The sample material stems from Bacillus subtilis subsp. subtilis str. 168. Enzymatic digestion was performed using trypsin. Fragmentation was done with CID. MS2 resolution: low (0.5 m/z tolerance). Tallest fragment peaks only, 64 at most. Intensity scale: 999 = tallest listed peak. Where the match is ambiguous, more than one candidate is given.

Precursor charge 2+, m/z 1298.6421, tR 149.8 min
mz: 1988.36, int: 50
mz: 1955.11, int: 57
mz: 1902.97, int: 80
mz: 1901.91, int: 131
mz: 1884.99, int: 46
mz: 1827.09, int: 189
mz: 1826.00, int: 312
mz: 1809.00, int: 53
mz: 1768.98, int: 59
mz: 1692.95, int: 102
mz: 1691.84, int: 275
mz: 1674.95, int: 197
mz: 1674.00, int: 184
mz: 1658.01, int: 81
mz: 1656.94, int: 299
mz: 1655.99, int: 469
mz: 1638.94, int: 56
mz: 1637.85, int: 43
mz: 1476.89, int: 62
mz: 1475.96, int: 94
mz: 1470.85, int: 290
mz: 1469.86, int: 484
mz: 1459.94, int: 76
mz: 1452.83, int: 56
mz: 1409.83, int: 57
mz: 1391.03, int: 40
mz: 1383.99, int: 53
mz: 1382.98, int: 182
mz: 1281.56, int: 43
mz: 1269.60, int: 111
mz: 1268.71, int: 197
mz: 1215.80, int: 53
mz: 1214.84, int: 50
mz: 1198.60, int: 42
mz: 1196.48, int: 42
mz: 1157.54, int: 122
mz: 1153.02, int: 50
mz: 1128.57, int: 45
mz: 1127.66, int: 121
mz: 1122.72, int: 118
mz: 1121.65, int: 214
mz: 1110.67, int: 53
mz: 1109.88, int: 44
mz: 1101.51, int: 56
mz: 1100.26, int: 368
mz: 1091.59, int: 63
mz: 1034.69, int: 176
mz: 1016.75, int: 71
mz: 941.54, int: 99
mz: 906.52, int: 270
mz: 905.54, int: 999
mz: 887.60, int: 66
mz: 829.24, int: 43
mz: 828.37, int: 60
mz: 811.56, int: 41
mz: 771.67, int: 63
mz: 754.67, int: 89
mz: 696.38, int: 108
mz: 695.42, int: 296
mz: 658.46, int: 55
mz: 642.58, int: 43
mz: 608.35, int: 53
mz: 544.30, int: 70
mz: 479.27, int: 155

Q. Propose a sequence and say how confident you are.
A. IGINPFEGLWSNFSEPISEGFQK (confidence 99%)

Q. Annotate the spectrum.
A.
* 479.27 = y4
* 608.35 = y5
* 695.42 = y6
* 905.54 = y8
* 1034.69 = y9
* 1121.65 = y10
* 1268.71 = y11
* 1382.98 = y12
* 1469.86 = y13
* 1655.99 = y14
* 1768.98 = y15
* 1826.00 = y16
* 1955.11 = y17
* 1100.26 = y19++
* 1157.54 = y20++
* 642.58 = b6
* 771.67 = b7
* 941.54 = b9
* 1127.66 = b10
* 1214.84 = b11
* 1475.96 = b13
* 1691.84 = b15
* 1901.91 = b17
* 887.60 = y8-H2O
* 1016.75 = y9-H2O
* 1452.83 = y13-NH3
* 1637.85 = y14-H2O
* 1638.94 = y14-NH3
* 1809.00 = y16-NH3
* 754.67 = b7-NH3
* 811.56 = b8-NH3
* 1110.67 = b10-NH3
* 1674.00 = b15-H2O
* 1884.99 = b17-NH3
* 696.38 = y6 iso1
* 906.52 = y8 iso1
* 1122.72 = y10 iso1
* 1128.57 = b10 iso1
* 1269.60 = y11 iso1
* 1383.99 = y12 iso1
* 1470.85 = y13 iso1
* 1476.89 = b13 iso1
* 1656.94 = y14 iso1
* 1692.95 = b15 iso1
* 1827.09 = y16 iso1
* 1902.97 = b17 iso1

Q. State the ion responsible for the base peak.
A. m/z 905.54 is identified as y8, representing the last 8 residues (PISEGFQK), charge 1+.

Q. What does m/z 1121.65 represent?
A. That peak, m/z 1121.65, is y10: the last 10 residues (SEPISEGFQK), charge 1+.

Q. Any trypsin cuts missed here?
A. It has none.